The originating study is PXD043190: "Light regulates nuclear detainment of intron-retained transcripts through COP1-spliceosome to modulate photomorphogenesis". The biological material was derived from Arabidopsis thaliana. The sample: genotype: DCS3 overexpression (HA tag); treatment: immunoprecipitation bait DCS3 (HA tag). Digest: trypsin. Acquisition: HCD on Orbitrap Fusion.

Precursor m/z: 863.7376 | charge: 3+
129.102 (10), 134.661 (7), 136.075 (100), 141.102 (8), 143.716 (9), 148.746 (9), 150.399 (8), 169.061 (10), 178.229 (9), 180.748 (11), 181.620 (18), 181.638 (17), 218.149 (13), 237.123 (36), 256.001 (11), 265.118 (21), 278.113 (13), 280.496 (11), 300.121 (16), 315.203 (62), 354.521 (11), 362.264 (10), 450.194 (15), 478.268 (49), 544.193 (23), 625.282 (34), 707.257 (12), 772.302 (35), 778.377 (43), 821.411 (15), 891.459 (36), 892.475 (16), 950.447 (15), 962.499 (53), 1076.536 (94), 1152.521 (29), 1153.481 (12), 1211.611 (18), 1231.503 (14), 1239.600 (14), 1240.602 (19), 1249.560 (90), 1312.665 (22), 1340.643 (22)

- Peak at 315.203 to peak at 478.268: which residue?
  gap=163.065; residue=tyrosine (Y); residue mass=163.063

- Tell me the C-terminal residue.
  The residue is lysine (K).

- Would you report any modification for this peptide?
  Modifications to report: none.

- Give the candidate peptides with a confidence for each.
  TYIRDEIANYTPSDEDLDYPAK (0.99)

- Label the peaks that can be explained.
  y1-H2O at 129.102 | imm Y at 136.075 | y2 at 218.149 | a2 at 237.123 | b2 at 265.118 | NY internal at 278.113 | PSD internal at 300.121 | y3 at 315.203 | y4 at 478.268 | y11²⁺ at 625.282 | b6 at 778.377 | y7 at 821.411 | b7 at 891.459 | y8 at 950.447 | b8 at 962.499 | b9 at 1076.536 | y10 at 1152.521 | a10 at 1211.611 | b10 at 1239.600 | b10+i at 1240.602 | y11 at 1249.560 | b11 at 1340.643